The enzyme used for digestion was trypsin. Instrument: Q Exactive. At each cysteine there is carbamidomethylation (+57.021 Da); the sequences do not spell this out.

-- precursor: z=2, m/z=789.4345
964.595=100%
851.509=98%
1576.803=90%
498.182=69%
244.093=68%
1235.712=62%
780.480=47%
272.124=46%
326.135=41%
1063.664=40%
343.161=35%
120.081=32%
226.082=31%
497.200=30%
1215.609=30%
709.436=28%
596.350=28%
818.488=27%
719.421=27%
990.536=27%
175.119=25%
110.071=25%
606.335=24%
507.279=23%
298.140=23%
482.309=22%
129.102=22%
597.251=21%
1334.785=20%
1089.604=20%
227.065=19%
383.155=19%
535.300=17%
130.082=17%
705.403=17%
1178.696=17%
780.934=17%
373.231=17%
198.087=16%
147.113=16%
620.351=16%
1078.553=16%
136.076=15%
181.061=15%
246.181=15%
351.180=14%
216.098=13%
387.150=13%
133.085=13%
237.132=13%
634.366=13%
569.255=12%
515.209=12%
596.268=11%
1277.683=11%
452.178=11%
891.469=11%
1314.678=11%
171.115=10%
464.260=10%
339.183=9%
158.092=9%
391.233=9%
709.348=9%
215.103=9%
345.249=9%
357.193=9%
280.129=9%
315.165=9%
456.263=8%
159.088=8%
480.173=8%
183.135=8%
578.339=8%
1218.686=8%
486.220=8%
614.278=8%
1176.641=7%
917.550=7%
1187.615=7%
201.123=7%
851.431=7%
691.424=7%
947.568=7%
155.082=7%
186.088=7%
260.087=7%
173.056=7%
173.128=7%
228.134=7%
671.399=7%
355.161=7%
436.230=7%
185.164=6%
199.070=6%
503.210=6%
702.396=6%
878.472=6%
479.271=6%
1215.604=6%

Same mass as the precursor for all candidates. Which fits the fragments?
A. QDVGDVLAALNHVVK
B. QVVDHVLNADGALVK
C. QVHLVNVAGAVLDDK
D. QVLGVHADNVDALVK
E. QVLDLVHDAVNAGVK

Option A.

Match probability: 0.99
Peak annotations: 147.113 -> y1, 246.181 -> y2, 345.249 -> y3, 482.309 -> y4, 596.350 -> y5, 709.436 -> y6, 780.480 -> y7, 851.509 -> y8, 964.595 -> y9, 1063.664 -> y10, 1178.696 -> y11, 1235.712 -> y12, 1334.785 -> y13, 244.093 -> b2, 343.161 -> b3, 515.209 -> b5, 614.278 -> b6, 129.102 -> y1-H2O, 947.568 -> y9-NH3, 1218.686 -> y12-NH3, 226.082 -> b2-H2O, 227.065 -> b2-NH3, 326.135 -> b3-NH3, 383.155 -> b4-NH3, 497.200 -> b5-H2O, 498.182 -> b5-NH3, 596.268 -> b6-H2O, 597.251 -> b6-NH3, 709.348 -> b7-H2O, 851.431 -> b9-H2O, 1078.553 -> b11-H2O, 1215.609 -> b12-H2O, 1314.678 -> b13-H2O, 216.098 -> a2, 315.165 -> a3, 173.056 -> GD internal, 215.103 -> DV internal, 228.134 -> LN internal, 237.132 -> HV internal, 272.124 -> DVG internal, 351.180 -> NHV internal, 387.150 -> DVGD internal, 436.230 -> ALNH internal, 464.260 -> LNHV internal, 110.071 -> imm. H